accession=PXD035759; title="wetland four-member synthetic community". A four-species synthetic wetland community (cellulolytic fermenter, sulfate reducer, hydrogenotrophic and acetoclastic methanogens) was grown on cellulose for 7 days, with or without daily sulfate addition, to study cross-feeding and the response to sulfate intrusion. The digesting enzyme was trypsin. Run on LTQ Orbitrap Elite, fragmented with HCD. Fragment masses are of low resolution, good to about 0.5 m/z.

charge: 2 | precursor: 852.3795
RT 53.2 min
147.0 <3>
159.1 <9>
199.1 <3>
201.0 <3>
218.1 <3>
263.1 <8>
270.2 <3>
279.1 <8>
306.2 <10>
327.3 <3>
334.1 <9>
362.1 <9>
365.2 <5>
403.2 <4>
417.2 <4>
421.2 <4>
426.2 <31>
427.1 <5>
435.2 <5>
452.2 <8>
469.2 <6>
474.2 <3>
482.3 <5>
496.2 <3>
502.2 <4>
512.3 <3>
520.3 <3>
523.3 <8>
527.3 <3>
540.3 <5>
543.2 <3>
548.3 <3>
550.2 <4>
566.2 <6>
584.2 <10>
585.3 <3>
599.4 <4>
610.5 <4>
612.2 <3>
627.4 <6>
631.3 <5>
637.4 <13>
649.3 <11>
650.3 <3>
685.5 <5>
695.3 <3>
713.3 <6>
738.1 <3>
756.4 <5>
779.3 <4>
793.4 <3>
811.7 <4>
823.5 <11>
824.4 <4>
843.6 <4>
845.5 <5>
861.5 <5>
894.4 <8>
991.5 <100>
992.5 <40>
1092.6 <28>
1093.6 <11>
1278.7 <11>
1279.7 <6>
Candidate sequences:
1. YDM(ox)WTPAWNASFAK: almost certain, 99%
Modifications: oxidation on M3 | Chemical formula: C80H106N18O22S | Theoretical neutral mass: 1702.7450 Da | Precursor error: -0.3 ppm | Intensity explained: 65% | Bond coverage: 12 of 13 | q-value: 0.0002 | Order not fixed by the main ion series: Y1-D2
Explained peaks:
ion	m/z
y1	147.0
y2	218.1
y3	365.2
y4	452.2
y5	523.3
y6	637.4
y7	823.5
y8	894.4
y9	991.5
y10	1092.6
y11	1278.7
b2	279.1
b3	426.2
b4	612.2
b5	713.3
y4-NH3	435.2
b5-H2O	695.3
a4	584.2
precursor-H2O 2+	843.6
imm. W	159.1
b3 iso1	427.1
y7 iso1	824.4
y9 iso1	992.5
y10 iso1	1093.6
y11 iso1	1279.7